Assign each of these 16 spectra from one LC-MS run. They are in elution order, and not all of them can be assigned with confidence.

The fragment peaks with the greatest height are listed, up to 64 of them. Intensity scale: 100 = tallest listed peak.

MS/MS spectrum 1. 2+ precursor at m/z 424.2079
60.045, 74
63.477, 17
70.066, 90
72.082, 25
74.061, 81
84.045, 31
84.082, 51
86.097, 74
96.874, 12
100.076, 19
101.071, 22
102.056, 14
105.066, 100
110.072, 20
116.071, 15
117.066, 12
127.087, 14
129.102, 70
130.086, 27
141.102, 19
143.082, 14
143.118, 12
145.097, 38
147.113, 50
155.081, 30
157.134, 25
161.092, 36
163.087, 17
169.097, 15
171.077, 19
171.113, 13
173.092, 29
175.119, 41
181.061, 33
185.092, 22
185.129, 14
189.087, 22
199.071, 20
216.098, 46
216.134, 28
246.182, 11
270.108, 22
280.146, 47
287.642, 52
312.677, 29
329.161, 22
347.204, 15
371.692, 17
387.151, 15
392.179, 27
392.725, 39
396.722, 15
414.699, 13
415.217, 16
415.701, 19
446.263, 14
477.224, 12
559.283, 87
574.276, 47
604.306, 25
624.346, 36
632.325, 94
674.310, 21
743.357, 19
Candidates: no confident match
Precursor neutral mass: 846.401 Da

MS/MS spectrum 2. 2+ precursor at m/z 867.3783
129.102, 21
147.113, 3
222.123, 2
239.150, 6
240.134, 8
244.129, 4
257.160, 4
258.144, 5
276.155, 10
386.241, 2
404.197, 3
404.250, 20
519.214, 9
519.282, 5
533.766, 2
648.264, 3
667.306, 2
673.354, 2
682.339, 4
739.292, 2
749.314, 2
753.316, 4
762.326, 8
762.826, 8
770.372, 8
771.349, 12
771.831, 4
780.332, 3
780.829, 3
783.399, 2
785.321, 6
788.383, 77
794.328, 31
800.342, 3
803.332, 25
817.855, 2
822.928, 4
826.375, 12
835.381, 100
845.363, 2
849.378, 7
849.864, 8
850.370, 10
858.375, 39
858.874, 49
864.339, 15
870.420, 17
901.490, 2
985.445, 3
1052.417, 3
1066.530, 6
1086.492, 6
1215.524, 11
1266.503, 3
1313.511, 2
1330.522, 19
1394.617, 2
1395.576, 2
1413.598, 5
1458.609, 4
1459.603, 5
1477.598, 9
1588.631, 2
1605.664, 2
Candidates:
#1 KQM[+15.9949]DETDSTYDKEK - 0.99
Molecular formula: C70H112N18O31S
Backbone bonds with an ion: 12 of 13
Precursor neutral mass: 1732.742 Da
Order taken from the database: S8-T9
Peaks accounted for: 147.113 = y1, 276.155 = y2, 404.250 = y3, 519.282 = y4, 682.339 = y5, 870.420 = y7, 985.445 = y8, 1086.492 = y9, 1215.524 = y10, 1477.598 = y12, 1605.664 = y13, 803.332 = y13++, 257.160 = b2, 404.197 = b3, 648.264 = b5, 749.314 = b6, 864.339 = b7, 1052.417 = b9, 1330.522 = b11, 1458.609 = b12, 794.328 = b13++, 129.102 = y1-H2O, 258.144 = y2-H2O, 386.241 = y3-H2O, 1413.598 = y12-CH4SO, 1459.603 = y12-H2O, 1588.631 = y13-NH3, 239.150 = b2-H2O, 240.134 = b2-NH3, 800.342 = b7-CH4SO, 1266.503 = b11-CH4SO, 785.321 = b13-H2O++, 835.381 = p-CH4SO++, 858.375 = p-H2O++, 858.874 = p-NH3++, 244.129 = int DK

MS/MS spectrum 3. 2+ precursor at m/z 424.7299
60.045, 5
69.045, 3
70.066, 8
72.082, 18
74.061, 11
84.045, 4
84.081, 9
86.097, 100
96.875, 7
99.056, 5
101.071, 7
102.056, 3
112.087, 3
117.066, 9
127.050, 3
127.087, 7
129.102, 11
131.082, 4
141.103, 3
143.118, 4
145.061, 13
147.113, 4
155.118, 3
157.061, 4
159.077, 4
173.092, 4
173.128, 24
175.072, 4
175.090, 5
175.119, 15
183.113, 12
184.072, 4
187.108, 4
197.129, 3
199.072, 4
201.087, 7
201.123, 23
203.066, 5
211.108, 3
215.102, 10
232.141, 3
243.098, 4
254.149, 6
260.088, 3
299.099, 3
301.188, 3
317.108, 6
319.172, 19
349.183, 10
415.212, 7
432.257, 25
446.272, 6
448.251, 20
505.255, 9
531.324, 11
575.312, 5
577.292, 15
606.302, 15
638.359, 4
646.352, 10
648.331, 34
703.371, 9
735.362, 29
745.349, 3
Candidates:
#1 LSAEVSSR - 0.99
Molecular formula: C34H61N11O14
Backbone bonds with an ion: 6 of 7
Precursor neutral mass: 847.445 Da
Order taken from the database: none
Peaks accounted for: 175.119 = y1, 349.183 = y3, 448.251 = y4, 577.292 = y5, 648.331 = y6, 735.362 = y7, 201.123 = b2, 183.113 = b2-H2O, 254.149 = b3-H2O, 173.128 = a2, 131.082 = int SA-CO, 157.061 = int SS-H2O, 159.077 = int SA, 173.092 = int AE-CO, 175.072 = int SS, 187.108 = int VS, 201.087 = int AE, 60.045 = imm. S, 72.082 = imm. V, 84.045 = imm. E-H2O, 86.097 = imm. L/I, 102.056 = imm. E, 112.087 = imm. R-NH3

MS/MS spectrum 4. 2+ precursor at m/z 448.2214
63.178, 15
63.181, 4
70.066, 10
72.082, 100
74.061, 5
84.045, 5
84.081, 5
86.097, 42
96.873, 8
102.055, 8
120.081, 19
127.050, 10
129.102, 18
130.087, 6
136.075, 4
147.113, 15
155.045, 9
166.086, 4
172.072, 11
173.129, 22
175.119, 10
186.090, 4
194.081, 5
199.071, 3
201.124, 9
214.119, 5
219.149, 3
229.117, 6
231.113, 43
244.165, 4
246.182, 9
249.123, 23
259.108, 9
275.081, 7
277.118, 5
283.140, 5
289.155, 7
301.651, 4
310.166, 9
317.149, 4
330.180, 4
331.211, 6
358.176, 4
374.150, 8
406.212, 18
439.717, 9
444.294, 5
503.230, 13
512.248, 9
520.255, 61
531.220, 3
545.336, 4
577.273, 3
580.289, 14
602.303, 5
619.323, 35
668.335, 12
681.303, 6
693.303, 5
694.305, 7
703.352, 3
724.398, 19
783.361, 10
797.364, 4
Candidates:
#1 EFVNC[+57.0215]VK - 0.99
Molecular formula: C39H62N10O12S
Backbone bonds with an ion: 5 of 6
Precursor neutral mass: 894.428 Da
Order taken from the database: E1-F2
Peaks accounted for: 147.113 = y1, 246.182 = y2, 406.212 = y3, 520.255 = y4, 619.323 = y5, 310.166 = y5++, 277.118 = b2, 129.102 = y1-H2O, 130.087 = y1-NH3, 503.230 = y4-NH3, 602.303 = y5-NH3, 301.651 = y5-NH3++, 259.108 = b2-H2O, 358.176 = b3-H2O, 102.055 = a1, 249.123 = a2, 214.119 = int VN, 275.081 = int NC[+57.0215], 374.150 = int VNC[+57.0215], 72.082 = imm. V, 84.045 = imm. E-H2O, 84.081 = imm. K-NH3, 120.081 = imm. F

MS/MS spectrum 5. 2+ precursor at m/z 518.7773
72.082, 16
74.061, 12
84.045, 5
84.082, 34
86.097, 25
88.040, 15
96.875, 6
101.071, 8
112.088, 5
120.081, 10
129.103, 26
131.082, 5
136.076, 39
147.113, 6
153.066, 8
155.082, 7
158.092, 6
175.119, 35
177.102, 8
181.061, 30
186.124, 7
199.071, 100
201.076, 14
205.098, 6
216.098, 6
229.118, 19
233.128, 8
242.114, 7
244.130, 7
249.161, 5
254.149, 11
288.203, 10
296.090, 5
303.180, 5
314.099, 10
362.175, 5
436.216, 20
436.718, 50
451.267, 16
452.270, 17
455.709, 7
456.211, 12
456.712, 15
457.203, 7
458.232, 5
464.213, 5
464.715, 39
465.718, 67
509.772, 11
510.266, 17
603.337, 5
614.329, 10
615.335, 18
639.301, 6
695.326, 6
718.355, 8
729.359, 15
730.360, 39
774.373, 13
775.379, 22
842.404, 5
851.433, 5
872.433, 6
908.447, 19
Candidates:
#1 KGTEEFGIR - 0.90
Molecular formula: C45H73N13O15
Backbone bonds with an ion: 4 of 8
Precursor neutral mass: 1035.540 Da
Order taken from the database: T3-G7
Peaks accounted for: 175.119 = y1, 288.203 = y2, 851.433 = y7, 908.447 = y8, 186.124 = b2, 158.092 = y1-NH3, 509.772 = p-H2O++, 510.266 = p-NH3++, 74.061 = imm. T, 84.045 = imm. E-H2O, 84.082 = imm. K-NH3, 86.097 = imm. L/I, 112.088 = imm. R-NH3, 120.081 = imm. F

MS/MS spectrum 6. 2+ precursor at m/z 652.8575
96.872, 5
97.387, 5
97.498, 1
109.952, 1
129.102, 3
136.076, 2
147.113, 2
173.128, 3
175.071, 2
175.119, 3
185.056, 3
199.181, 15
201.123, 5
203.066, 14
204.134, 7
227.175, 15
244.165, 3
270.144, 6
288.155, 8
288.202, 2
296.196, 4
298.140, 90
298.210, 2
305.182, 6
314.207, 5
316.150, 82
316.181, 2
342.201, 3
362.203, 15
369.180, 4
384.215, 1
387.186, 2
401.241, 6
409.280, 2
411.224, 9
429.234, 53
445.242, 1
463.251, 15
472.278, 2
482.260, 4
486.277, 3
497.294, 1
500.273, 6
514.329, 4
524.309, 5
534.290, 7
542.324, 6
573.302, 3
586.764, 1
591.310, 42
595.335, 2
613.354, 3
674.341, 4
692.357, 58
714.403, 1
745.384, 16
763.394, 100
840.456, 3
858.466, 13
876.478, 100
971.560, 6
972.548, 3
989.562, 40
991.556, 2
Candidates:
#1 DSIILATGATGTGK - 0.99
Molecular formula: C55H97N15O21
Backbone bonds with an ion: 12 of 13
Precursor neutral mass: 1303.700 Da
Order taken from the database: D1-S2
Peaks accounted for: 147.113 = y1, 204.134 = y2, 305.182 = y3, 362.203 = y4, 463.251 = y5, 534.290 = y6, 591.310 = y7, 692.357 = y8, 763.394 = y9, 876.478 = y10, 989.562 = y11, 203.066 = b2, 316.150 = b3, 429.234 = b4, 542.324 = b5, 613.354 = b6, 714.403 = b7, 129.102 = y1-H2O, 445.242 = y5-H2O, 573.302 = y7-H2O, 674.341 = y8-H2O, 745.384 = y9-H2O, 858.466 = y10-H2O, 971.560 = y11-H2O, 486.277 = y11-H2O++, 185.056 = b2-H2O, 298.140 = b3-H2O, 411.224 = b4-H2O, 524.309 = b5-H2O, 175.071 = a2, 288.155 = a3, 401.241 = a4, 173.128 = int SI-CO, 199.181 = int II-CO, 201.123 = int SI, 227.175 = int II, 296.196 = int SII-H2O, 314.207 = int SII

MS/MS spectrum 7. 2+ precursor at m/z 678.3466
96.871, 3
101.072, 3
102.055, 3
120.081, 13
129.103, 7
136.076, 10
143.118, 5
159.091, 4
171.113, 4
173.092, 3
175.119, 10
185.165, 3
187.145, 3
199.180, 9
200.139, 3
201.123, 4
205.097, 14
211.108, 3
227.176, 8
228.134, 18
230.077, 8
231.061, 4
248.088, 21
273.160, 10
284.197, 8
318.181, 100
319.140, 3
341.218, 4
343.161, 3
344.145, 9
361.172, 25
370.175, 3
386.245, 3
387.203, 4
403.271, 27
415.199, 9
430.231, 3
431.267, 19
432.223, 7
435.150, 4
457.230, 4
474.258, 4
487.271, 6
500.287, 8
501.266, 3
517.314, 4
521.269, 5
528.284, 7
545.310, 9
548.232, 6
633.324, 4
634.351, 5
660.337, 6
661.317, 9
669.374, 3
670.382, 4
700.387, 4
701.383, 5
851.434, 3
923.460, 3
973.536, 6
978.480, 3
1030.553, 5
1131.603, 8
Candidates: no reliable match
Precursor neutral mass: 1354.679 Da

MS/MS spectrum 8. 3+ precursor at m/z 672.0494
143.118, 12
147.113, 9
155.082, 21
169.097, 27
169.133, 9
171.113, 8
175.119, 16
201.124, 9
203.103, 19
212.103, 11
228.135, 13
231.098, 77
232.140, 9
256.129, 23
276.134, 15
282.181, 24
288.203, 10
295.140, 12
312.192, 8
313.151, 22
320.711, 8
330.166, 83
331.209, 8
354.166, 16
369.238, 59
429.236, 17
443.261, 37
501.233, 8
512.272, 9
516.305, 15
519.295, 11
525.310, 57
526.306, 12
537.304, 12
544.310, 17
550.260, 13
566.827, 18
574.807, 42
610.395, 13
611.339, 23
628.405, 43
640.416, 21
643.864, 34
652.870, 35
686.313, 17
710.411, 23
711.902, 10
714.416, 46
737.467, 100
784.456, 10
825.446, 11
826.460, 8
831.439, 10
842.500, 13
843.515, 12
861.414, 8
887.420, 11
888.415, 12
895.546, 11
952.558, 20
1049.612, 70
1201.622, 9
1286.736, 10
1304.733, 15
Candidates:
#1 TEVVPALPGTPGGTPPVIVGR - 0.99
Molecular formula: C91H152N24O27
Backbone bonds with an ion: 11 of 20
Precursor neutral mass: 2013.126 Da
Order taken from the database: T1-E2, P5-L7, P8-T10, G12-T14, P16-I18
Peaks accounted for: 175.119 = y1, 232.140 = y2, 331.209 = y3, 640.416 = y6, 320.711 = y6++, 737.467 = y7, 369.238 = y7++, 952.558 = y10, 1049.612 = y11, 525.310 = y11++, 1304.733 = y14, 652.870 = y14++, 231.098 = b2, 330.166 = b3, 429.236 = b4, 710.411 = b7, 516.305 = y11-H2O++, 566.827 = y12-H2O++, 643.864 = y14-H2O++, 784.456 = y17-H2O++, 203.103 = a2, 155.082 = int PG, 169.097 = int PA, 212.103 = int PGG, 256.129 = int PGT, 282.181 = int PAL, 313.151 = int GTPG, 537.304 = int PALPGT

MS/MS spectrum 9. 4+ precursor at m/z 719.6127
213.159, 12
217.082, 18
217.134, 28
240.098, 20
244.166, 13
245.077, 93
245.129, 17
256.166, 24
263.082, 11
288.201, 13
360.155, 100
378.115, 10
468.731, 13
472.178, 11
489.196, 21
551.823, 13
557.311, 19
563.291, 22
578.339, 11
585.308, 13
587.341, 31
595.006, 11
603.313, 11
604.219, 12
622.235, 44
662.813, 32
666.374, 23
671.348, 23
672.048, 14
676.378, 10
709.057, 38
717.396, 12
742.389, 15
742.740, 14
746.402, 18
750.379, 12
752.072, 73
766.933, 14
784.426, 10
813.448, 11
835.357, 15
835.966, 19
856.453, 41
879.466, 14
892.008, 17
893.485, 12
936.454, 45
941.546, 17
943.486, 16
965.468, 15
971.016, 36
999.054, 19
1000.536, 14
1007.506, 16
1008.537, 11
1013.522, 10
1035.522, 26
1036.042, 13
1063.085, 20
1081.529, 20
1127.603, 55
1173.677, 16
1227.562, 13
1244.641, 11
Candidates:
#1 ALAIHRPELTAPYVHLVDQEPFDED - 0.99
Molecular formula: C130H195N33O41
Backbone bonds with an ion: 13 of 24
Precursor neutral mass: 2874.422 Da
Order taken from the database: A1-A3, I4-T10, P12-Y13, D23-D25
Peaks accounted for: 378.115 = y3, 622.235 = y5, 256.166 = b3, 551.823 = b10++, 1173.677 = b11, 587.341 = b11++, 717.396 = b13++, 766.933 = b14++, 557.311 = b15+++, 892.008 = b16++, 595.006 = b16+++, 941.546 = b17++, 999.054 = b18++, 666.374 = b18+++, 1063.085 = b19++, 709.057 = b19+++, 1127.603 = b20++, 752.072 = b20+++, 784.426 = b21+++, 245.077 = y2-H2O, 578.339 = b11-H2O++, 213.159 = int LV, 217.134 = int PF-CO, 245.129 = int PF, 360.155 = int PFD, 489.196 = int EPFD

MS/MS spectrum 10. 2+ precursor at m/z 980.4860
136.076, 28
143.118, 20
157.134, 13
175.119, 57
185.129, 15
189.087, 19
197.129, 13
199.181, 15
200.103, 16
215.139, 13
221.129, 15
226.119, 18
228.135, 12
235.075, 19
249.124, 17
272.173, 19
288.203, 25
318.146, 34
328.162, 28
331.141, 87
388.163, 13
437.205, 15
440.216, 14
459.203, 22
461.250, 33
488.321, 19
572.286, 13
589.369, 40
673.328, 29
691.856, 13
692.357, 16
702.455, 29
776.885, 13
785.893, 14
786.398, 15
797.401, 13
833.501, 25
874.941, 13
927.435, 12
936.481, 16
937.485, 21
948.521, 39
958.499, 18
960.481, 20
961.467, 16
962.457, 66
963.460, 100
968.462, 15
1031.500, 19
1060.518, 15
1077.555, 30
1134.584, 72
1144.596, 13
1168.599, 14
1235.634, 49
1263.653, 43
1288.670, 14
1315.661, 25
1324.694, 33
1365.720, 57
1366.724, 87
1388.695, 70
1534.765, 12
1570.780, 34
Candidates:
#1 AQQMLPDVVITDVM[+15.9949]MPR - 0.65
#2 AQQMLPDVVITDVMM[+15.9949]PR - 0.25
Precursor neutral mass: 1958.957 Da
Peaks accounted for (best match): 175.119 = y1, 272.173 = y2, 1077.555 = y9, 1388.695 = y12, 200.103 = b2, 328.162 = b3, 459.203 = b4, 572.286 = b5, 1060.518 = y9-NH3, 1324.694 = y12-CH4SO

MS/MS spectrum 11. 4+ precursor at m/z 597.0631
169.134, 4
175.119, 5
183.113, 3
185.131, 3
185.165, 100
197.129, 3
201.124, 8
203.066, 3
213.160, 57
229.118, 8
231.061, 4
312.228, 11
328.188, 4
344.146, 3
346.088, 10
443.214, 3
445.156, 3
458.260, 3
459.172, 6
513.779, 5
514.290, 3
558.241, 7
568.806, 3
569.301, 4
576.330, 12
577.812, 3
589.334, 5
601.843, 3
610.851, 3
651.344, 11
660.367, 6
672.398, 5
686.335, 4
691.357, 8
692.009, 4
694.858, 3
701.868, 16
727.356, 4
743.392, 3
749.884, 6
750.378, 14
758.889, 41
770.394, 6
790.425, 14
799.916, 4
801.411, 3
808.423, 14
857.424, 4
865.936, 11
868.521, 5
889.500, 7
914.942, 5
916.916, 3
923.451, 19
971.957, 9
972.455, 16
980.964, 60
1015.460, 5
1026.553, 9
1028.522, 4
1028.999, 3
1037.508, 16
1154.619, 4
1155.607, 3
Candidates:
#1 VIVLDDDVNTFQHVVDC[+57.0215]LRK - 0.99
Molecular formula: C104H169N29O33S
Backbone bonds with an ion: 15 of 19
Precursor neutral mass: 2384.223 Da
Order taken from the database: V1-I2, C17-K20
Peaks accounted for: 576.330 = y4, 691.357 = y5, 790.425 = y6, 889.500 = y7, 1026.553 = y8, 513.779 = y8++, 1154.619 = y9, 577.812 = y9++, 651.344 = y10++, 701.868 = y11++, 758.889 = y12++, 808.423 = y13++, 865.936 = y14++, 923.451 = y15++, 980.964 = y16++, 1037.508 = y17++, 692.009 = y17+++, 213.160 = b2, 312.228 = b3, 770.394 = b7, 568.806 = y9-H2O++, 569.301 = y9-NH3++, 749.884 = y12-H2O++, 750.378 = y12-NH3++, 799.916 = y13-NH3++, 857.424 = y14-NH3++, 914.942 = y15-NH3++, 971.957 = y16-H2O++, 972.455 = y16-NH3++, 1028.999 = y17-NH3++, 185.165 = a2, 201.124 = int LD-CO, 203.066 = int DD-CO, 229.118 = int LD, 231.061 = int DD, 328.188 = int VLD, 344.146 = int LDD, 346.088 = int DDD, 443.214 = int VLDD, 445.156 = int DDDV, 459.172 = int LDDD

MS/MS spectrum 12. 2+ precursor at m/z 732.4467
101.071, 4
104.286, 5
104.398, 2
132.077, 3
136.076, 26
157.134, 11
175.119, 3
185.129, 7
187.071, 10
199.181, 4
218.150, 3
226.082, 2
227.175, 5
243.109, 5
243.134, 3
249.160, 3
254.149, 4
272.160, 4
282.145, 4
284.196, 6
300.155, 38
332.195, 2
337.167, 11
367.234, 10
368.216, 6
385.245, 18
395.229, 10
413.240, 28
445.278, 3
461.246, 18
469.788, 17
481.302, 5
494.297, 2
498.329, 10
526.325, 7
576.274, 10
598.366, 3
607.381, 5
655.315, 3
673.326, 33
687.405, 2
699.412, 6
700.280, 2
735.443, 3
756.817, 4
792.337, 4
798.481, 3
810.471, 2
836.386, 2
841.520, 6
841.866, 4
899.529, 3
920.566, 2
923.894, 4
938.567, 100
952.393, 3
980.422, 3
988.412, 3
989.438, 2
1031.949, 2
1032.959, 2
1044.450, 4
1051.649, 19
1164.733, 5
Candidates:
#1 EGLILPPLSVIGAGK - 0.99
Molecular formula: C68H118N16O19
Backbone bonds with an ion: 7 of 14
Precursor neutral mass: 1462.879 Da
Order taken from the database: E1-G2, P7-V10, G12-K15
Peaks accounted for: 332.195 = y4, 445.278 = y5, 841.520 = y9, 938.567 = y10, 469.788 = y10++, 1051.649 = y11, 1164.733 = y12, 187.071 = b2, 300.155 = b3, 413.240 = b4, 526.325 = b5, 920.566 = y10-H2O, 282.145 = b3-H2O, 395.229 = b4-H2O, 272.160 = a3, 385.245 = a4, 498.329 = a5, 199.181 = int LI-CO, 227.175 = int LI, 284.196 = int GLI, 494.297 = int PPLSV, 607.381 = int PPLSVI

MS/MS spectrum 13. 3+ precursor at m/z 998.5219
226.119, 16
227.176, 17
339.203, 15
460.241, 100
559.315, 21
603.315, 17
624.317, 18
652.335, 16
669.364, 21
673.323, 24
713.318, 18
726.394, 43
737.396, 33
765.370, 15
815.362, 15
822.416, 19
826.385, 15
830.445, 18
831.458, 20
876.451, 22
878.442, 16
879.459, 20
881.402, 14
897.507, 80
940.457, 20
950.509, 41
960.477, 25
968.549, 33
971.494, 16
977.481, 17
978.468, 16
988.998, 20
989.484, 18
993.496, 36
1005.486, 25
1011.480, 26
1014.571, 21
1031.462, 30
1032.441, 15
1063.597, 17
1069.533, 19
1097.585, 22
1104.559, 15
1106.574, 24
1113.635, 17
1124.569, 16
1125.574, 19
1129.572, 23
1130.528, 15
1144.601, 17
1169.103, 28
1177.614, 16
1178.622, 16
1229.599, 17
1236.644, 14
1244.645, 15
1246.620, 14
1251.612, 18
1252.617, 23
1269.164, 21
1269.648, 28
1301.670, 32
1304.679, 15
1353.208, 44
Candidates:
#1 VIDAVGNPQDLNLTEIGFEAPGAIVPSEK - 0.90
Molecular formula: C133H213N33O45
Backbone bonds with an ion: 9 of 28
Precursor neutral mass: 2992.544 Da
Order taken from the database: V1-N7, P8-N12, L13-I16, P21-I24, P26-K29
Peaks accounted for: 460.241 = y4, 559.315 = y5, 897.507 = y9, 968.549 = y10, 1097.585 = y11, 1244.645 = y12, 1301.670 = y13, 879.459 = y17++, 669.364 = b7, 1236.644 = b12, 726.394 = y7-NH3, 652.335 = b7-NH3, 876.451 = b9-H2O, 1104.559 = b11-H2O, 226.119 = int APG, 339.203 = int PGAI

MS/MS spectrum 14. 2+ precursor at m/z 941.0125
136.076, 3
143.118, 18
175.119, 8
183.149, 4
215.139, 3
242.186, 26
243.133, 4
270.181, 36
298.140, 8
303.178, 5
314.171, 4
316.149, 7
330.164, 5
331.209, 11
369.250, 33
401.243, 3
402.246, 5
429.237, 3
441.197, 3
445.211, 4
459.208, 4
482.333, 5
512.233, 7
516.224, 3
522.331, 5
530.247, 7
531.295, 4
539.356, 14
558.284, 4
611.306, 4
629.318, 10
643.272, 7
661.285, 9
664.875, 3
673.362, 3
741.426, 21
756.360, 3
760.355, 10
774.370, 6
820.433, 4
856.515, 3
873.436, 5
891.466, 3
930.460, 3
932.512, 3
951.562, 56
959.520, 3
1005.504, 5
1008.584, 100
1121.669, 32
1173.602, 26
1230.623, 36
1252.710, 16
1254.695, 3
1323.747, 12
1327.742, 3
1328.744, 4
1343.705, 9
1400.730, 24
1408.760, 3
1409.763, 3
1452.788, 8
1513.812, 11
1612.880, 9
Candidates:
#1 VSEIEAMLGPLPLEVQR - 0.99
Molecular formula: C83H141N21O26S
Backbone bonds with an ion: 11 of 16
Precursor neutral mass: 1880.010 Da
Order taken from the database: V1-E3, P10-L11, P12-E14
Peaks accounted for: 175.119 = y1, 303.178 = y2, 402.246 = y3, 741.426 = y6, 951.562 = y8, 1008.584 = y9, 1121.669 = y10, 1252.710 = y11, 1323.747 = y12, 1452.788 = y13, 316.149 = b3, 429.237 = b4, 629.318 = b6, 760.355 = b7, 873.436 = b8, 930.460 = b9, 298.140 = b3-H2O, 611.306 = b6-H2O, 401.243 = a4, 215.139 = int EI-CO, 243.133 = int EI, 314.171 = int IEA, 330.164 = int SEI, 445.211 = int IEAM, 459.208 = int SEIE

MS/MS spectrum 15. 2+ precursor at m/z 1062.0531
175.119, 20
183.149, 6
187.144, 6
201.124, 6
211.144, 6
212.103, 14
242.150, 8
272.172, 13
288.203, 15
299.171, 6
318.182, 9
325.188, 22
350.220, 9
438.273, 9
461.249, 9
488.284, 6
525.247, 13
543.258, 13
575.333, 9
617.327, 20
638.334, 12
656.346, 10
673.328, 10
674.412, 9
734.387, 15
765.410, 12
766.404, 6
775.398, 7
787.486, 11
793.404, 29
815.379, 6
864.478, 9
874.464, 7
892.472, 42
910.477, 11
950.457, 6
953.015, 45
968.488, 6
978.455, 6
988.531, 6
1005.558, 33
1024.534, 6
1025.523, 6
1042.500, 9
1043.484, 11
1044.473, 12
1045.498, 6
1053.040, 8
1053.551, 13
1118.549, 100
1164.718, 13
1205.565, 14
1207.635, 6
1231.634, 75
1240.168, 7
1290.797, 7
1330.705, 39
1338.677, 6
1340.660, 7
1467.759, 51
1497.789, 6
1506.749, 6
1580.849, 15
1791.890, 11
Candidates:
#1 SMPNLLHVLPAFADEAELR - 0.99
Molecular formula: C95H151N25O28S
Backbone bonds with an ion: 11 of 18
Precursor neutral mass: 2122.092 Da
Order taken from the database: S1-M2, P3-L5, P10-A11, F12-D14, A16-E17
Peaks accounted for: 175.119 = y1, 288.203 = y2, 488.284 = y4, 617.327 = y5, 950.457 = y8, 1118.549 = y10, 1231.634 = y11, 1330.705 = y12, 1467.759 = y13, 734.387 = y13++, 1580.849 = y14, 953.015 = y17++, 543.258 = b5, 656.346 = b6, 793.404 = b7, 892.472 = b8, 1005.558 = b9, 525.247 = b5-H2O, 638.334 = b6-H2O, 775.398 = b7-H2O, 874.464 = b8-H2O, 988.531 = b9-NH3, 765.410 = a7, 864.478 = a8, 1053.040 = p-H2O++, 183.149 = int LP-CO, 211.144 = int LP, 212.103 = int PN, 325.188 = int PNL, 350.220 = int LHV, 438.273 = int PNLL, 575.333 = int PNLLH, 1053.551 = p-H2O++ isotope

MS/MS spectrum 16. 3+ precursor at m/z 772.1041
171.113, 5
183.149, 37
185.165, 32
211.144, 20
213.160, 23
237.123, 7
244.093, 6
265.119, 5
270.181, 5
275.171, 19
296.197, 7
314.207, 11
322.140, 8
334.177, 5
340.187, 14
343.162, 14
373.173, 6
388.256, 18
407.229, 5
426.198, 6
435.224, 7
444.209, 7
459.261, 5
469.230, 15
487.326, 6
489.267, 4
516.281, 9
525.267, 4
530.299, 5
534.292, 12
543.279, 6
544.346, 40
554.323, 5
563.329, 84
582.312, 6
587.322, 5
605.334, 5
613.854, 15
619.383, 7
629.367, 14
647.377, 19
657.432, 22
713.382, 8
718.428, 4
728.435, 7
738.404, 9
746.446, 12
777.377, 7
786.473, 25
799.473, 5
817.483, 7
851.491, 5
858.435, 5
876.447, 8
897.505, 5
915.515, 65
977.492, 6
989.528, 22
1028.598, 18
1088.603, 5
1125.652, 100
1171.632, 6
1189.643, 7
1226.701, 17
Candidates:
#1 LVTYGIVAGDVTPIEEIGVIGAK - 0.99
Molecular formula: C106H176N24O33
Backbone bonds with an ion: 17 of 22
Precursor neutral mass: 2313.290 Da
Order taken from the database: L1-V2, Y4-G5, G9-D10, G21-K23
Peaks accounted for: 275.171 = y3, 388.256 = y4, 487.326 = y5, 544.346 = y6, 657.432 = y7, 786.473 = y8, 915.515 = y9, 1028.598 = y10, 1125.652 = y11, 563.329 = y11++, 1226.701 = y12, 613.854 = y12++, 213.160 = b2, 314.207 = b3, 534.292 = b5, 647.377 = b6, 746.446 = b7, 817.483 = b8, 989.528 = b10, 1088.603 = b11, 1189.643 = b12, 897.505 = y9-H2O, 554.323 = y11-H2O++, 296.197 = b3-H2O, 459.261 = b4-H2O, 516.281 = b5-H2O, 629.367 = b6-H2O, 728.435 = b7-H2O, 799.473 = b8-H2O, 1171.632 = b12-H2O, 185.165 = a2, 619.383 = a6, 171.113 = int GI, 183.149 = int PI-CO, 211.144 = int PI, 237.123 = int TY-CO, 244.093 = int AGD, 265.119 = int TY, 270.181 = int GIV, 322.140 = int TYG, 334.177 = int YGI, 340.187 = int PIE, 343.162 = int VAGD, 373.173 = int GDVT, 435.224 = int TYGI, 469.230 = int PIEE, 582.312 = int PIEEI

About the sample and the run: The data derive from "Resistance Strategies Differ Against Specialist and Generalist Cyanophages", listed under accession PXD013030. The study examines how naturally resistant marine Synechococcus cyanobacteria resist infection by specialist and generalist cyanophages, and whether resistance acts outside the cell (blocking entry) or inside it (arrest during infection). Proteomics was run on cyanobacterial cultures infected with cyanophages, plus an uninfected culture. Sample details: organism: Synechococcus; treatment: cyanophage infection. Digestion protease: trypsin. Spectra from Q Exactive, fragmentation method HCD.